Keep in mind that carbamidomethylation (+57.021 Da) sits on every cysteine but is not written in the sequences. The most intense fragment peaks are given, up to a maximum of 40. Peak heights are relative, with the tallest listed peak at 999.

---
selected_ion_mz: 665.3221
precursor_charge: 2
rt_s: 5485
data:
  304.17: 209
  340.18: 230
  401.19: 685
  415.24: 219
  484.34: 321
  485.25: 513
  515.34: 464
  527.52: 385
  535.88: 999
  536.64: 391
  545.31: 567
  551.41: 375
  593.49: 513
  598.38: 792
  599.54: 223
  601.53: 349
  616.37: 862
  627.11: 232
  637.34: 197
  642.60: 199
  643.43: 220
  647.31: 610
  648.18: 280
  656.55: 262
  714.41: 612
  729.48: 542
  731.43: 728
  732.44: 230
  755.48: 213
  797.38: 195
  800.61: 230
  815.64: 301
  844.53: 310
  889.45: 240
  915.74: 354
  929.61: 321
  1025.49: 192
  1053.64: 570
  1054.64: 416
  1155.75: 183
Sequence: DLWDALTNPER
Certainty: very strong
Monoisotopic mass: 1328.6361 Da; Matched intensity: 39%; Protein: Aha1 domain protein (MXAN_5618, Q1D0R6); Protein's organism: Myxococcus xanthus; Cleavage: one end was not made by the enzyme
Assigned peaks:
304.17	y2
401.19	y3
515.34	y4
616.37	y5
729.48	y6
800.61	y7
915.74	y8
551.41	y9++
415.24	b3
601.53	b5
714.41	b6
815.64	b7
929.61	b8
1155.75	b10
797.38	b7-H2O
656.55	precursor-H2O++

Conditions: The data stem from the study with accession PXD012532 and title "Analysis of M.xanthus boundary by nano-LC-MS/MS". The sample was taken from Myxococcus xanthus DK 1622. Proteomics of Myxococcus xanthus colony boundaries formed between wild-type DK1622 and the incompatible immunity mutant ΔMXAN_0049 on agar plates. Cells from the boundary zone are compared with cells from non-boundary interaction zones (DK1622 against DK1622 and ΔMXAN_0049 against ΔMXAN_0049), with three biological replicates each. The digesting enzyme was trypsin. Mass spectrometer: LTQ Orbitrap Velos. Fragmentation method: CID. Fragment tolerance: 0.5 m/z.